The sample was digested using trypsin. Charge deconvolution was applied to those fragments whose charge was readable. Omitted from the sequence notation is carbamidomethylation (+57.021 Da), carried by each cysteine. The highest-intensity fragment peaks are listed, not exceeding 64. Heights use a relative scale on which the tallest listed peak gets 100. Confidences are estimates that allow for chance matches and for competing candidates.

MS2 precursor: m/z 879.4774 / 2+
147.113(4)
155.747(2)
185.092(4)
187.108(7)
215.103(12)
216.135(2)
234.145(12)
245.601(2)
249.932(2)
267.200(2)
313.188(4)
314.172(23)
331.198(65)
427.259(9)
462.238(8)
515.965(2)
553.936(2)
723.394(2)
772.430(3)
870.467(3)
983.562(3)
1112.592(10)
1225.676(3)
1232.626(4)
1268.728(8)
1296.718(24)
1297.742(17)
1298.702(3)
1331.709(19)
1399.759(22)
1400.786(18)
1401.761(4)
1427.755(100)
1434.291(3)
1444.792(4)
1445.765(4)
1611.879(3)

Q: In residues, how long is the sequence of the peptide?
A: The peptide is 16 residues long.

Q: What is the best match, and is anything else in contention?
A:
* DVVIVATREELAMPSK (confidence 0.99)

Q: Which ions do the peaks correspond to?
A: 147.113 y1, 234.145 y2, 331.198 y3, 462.238 y4, 1232.626 y11, 1331.709 y12, 1444.792 y13, 772.430 y14^2+, 215.103 b2, 314.172 b3, 427.259 b4, 983.562 b9, 1112.592 b10, 1225.676 b11, 1296.718 b12, 1427.755 b13, 216.135 y2-H2O, 313.188 y3-H2O, 187.108 a2, 1268.728 a12, 1399.759 a13, 870.467 parent-H2O^2+, 185.092 PS internal

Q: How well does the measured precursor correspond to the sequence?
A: Theoretical m/z = 879.4769, thus error = +0.5 ppm.

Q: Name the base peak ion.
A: m/z 1427.755 corresponds to b13, i.e. the first 13 residues (DVVIVATREELAM), charge 1+.

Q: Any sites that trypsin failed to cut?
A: 1; cleavage was missed after R8.